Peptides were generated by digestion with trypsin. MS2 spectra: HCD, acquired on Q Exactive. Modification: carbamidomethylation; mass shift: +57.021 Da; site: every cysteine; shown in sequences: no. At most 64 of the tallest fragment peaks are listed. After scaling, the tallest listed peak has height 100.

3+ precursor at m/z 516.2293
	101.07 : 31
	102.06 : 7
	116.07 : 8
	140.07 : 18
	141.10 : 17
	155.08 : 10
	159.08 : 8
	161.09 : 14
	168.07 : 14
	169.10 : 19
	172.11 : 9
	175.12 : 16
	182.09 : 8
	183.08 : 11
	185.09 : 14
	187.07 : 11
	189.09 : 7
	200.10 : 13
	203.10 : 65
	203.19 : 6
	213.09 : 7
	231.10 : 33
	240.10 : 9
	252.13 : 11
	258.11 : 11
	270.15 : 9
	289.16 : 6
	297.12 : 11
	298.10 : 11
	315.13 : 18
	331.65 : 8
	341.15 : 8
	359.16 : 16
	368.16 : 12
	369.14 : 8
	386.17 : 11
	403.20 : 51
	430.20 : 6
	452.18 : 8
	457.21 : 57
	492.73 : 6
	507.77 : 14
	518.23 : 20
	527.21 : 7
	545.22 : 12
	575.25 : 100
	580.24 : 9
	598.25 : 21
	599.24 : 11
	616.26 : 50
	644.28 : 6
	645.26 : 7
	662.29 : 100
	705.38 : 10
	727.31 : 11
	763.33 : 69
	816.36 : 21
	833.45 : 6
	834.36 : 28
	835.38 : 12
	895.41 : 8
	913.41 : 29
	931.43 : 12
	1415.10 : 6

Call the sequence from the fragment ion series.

The precursor appears at m/z 516.2293 with charge 3+; its neutral mass is 1545.666 Da.

Start at 19.018 (water plus a proton) and follow the y series from the C-terminus:
y1 175.12: +156.10 = R
y2 289.16: +114.04 = N
y3 403.20: +114.04 = N
y4 518.23: +115.03 = D
y5 575.25: +57.02 = G
y6 662.29: +87.04 = S
y7 763.33: +101.04 = T
y9 931.43: +168.10 = possibly A + P
Gap from the last y ion to MH+: 615.24 = a stretch of undetermined residues

From the N-terminus, the b series, with one proton (1.007) as its origin:
b2 231.10: +230.09 = possibly E + T, or M + V
b3 359.16: +128.06 = Q
b4 430.20: +71.04 = A
b5 545.22: +115.02 = D
b6 616.26: +71.04 = A

These singly charged ions give only part of the sequence: <gap 230.09>QADA<gap 168.10>TSGDNNR.

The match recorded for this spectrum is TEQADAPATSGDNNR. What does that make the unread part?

230.09 = TE (calculated 230.090)
168.10 = PA (calculated 168.090)
The peptide's calculated mass is 1545.666 Da.

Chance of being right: 99%
Ions assigned: {"175.12": "y1", "289.16": "y2", "403.20": "y3", "518.23": "y4", "575.25": "y5", "662.29": "y6", "331.65": "y6(2+)", "763.33": "y7", "931.43": "y9", "231.10": "b2", "359.16": "b3", "430.20": "b4", "545.22": "b5", "616.26": "b6", "386.17": "y3-NH3", "644.28": "y6-H2O", "645.26": "y6-NH3", "816.36": "y8-H2O", "913.41": "y9-H2O", "457.21": "y9-H2O(2+)", "492.73": "y10-H2O(2+)", "213.09": "b2-H2O", "341.15": "b3-H2O", "527.21": "b5-H2O", "598.25": "b6-H2O", "599.24": "b6-NH3", "203.10": "a2", "141.10": "internal AP-CO", "159.08": "internal AD-CO", "161.09": "internal TS-CO", "169.10": "internal AP", "172.11": "internal QA-CO", "187.07": "internal AD", "189.09": "internal TS", "200.10": "internal QA", "240.10": "internal EQ-H2O", "252.13": "internal PAT-H2O", "258.11": "internal EQ", "270.15": "internal PAT", "315.13": "internal QAD", "101.07": "imm Q", "102.06": "imm E"}